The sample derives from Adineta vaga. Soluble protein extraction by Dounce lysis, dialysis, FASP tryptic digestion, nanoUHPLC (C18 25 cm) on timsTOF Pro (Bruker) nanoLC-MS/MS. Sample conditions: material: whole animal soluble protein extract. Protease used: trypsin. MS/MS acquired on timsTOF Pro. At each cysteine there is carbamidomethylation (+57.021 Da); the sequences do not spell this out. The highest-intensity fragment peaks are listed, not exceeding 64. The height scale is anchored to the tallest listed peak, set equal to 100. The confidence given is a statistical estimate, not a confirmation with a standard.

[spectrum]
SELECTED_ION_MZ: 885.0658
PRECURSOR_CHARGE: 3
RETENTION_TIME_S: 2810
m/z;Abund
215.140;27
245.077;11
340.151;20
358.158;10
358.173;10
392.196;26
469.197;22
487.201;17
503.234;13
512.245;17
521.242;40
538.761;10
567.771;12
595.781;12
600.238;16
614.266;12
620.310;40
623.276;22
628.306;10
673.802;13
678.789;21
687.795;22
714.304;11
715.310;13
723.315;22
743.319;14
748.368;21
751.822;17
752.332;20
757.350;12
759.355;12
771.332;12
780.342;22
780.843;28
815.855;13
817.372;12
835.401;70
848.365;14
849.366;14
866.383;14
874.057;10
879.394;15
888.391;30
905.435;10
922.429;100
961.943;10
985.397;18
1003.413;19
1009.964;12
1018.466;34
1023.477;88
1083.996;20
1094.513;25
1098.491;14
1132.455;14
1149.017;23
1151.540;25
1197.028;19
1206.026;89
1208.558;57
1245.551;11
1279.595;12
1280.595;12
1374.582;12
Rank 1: ELDEMNDRLEEAGGATSSQVEMNK
Certainty: 50%
Alternative assignments: EIDEMNDRLEEAGGATSSQVEMNK 50%
Precursor neutral mass: 2652.176 Da
Peak identities for the first candidate:
215.140 a2
245.077 int(DE)
340.151 b3-H2O
358.158 b3
392.196 y3
469.197 b4-H2O
487.201 b4
503.234 y4-H2O
512.245 y9++
521.242 y4
538.761 y10-H2O++
595.781 y12-H2O++
600.238 b5-H2O
614.266 b10-H2O++
620.310 y5
623.276 b10++
678.789 b11-H2O++
687.795 b11++
714.304 b12-H2O++
723.315 b12++
743.319 b13-NH3++
748.368 y6
751.822 b13++
771.332 b14-H2O++
780.342 b14++
780.843 b14++ isotope
815.855 b15++
817.372 y7-H2O
835.401 y7
866.383 b16++
879.394 precursor-NH3+++
922.429 y8
985.397 b8-H2O
1003.413 b8
1009.964 y19-NH3++
1018.466 y19++
1023.477 y9
1083.996 y20++
1094.513 y10
1098.491 b9-H2O
1151.540 y11
1197.028 b22++
1206.026 y22++
1208.558 y12
1245.551 b10
1279.595 y13
1280.595 y13 isotope
1374.582 b11